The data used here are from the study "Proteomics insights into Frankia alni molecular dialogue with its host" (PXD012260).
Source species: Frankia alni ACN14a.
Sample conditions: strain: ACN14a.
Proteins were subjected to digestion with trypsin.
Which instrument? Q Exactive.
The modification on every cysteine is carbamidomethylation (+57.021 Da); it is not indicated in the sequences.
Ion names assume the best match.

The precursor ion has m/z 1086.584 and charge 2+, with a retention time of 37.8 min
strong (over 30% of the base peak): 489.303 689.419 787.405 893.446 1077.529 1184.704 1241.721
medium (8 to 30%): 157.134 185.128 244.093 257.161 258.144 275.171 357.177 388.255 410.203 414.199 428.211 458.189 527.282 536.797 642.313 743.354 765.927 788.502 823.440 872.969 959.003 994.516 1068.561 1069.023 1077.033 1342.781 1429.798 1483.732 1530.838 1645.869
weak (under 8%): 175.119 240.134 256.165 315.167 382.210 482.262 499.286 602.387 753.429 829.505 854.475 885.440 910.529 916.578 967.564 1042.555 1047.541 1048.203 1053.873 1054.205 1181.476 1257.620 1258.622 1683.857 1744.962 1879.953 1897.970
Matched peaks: {"y2 +QK": 275.171, "y3 +L": 388.255, "y4 +T": 489.303, "y5 +I": 602.387, "y6 +S": 689.419, "y8 +KV": 916.578, "y11 +PGN": 1184.704, "y12 +G": 1241.721, "y13 +T": 1342.781, "y14 +S": 1429.798, "y15 +T": 1530.838, "y15++": 765.927, "y16 +D": 1645.869, "y16++": 823.440, "y17 +V": 1744.962, "y17++": 872.969, "y19++ +GD": 959.003, "y20++ +A": 994.516, "b2 +AL": 185.128, "b3 +A": 256.165, "b5 +GD": 428.211, "b6 +V": 527.282, "b7 +D": 642.313, "b8 +T": 743.354, "b16": 1483.732, "b18 +SI": 1683.857, "b20 +TL": 1897.970, "y2-H2O": 257.161, "y2-NH3": 258.144, "y21-NH3++": 1042.555, "b5-H2O": 410.203, "b20-H2O": 1879.953, "a2": 157.134, "a6": 499.286, "int. AGD": 244.093, "int. LAGD": 357.177}
Shortlist: {"ALAGDVDTSTGPGNKVSITLQK": "99%"}
Elemental formula: C92H158N26O34; Bonds covered: 15 of 21; Species: Frankia alni; Order not fixed by the main ion series: A1-L2, G4-D5, P12-N14, K15-V16, Q21-K22